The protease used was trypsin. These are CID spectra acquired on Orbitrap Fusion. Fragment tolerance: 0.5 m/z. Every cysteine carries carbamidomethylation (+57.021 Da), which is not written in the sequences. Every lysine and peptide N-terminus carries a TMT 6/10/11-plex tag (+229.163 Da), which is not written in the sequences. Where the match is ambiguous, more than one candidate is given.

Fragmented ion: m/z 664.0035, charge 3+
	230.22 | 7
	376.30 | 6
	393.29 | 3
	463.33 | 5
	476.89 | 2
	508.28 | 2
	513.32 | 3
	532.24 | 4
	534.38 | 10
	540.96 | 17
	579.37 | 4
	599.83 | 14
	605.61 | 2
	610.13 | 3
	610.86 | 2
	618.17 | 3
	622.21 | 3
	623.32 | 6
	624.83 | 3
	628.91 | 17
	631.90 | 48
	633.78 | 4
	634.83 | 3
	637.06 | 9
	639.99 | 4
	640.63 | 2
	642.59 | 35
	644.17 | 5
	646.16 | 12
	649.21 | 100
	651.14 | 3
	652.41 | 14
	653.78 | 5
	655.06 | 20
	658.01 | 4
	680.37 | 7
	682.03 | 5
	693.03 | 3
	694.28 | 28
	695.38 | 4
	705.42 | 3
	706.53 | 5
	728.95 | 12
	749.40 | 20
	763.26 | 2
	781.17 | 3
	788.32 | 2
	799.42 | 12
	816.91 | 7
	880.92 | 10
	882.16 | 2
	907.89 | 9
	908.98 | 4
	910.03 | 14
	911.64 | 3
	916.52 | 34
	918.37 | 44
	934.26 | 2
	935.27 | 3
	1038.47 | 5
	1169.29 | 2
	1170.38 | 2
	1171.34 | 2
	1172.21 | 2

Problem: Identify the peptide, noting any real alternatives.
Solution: YGEDSEQFRDASK (0.99)

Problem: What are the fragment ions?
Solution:
ion	m/z
y1	376.30
b1	393.29
y2	463.33
y6²⁺	476.89
y3	534.38
y7²⁺	540.96
b3	579.37
y4	649.21
b4	694.28
b4 M+1	695.38
y10²⁺	706.53
b10²⁺	728.95
b5-H2O	763.26
b7	1038.47

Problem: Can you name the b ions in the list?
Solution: b1, b3, b4, b7 and b10.

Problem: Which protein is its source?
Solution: Renin receptor (ATP6AP2, O75787), residues 226 to 238.

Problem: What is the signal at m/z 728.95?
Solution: The ion observed at m/z 728.95 is b10²⁺. It represents the first 10 residues (YGEDSEQFRD), charge 2+.

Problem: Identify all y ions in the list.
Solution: y1, y2, y3, y4, y6, y7 and y10.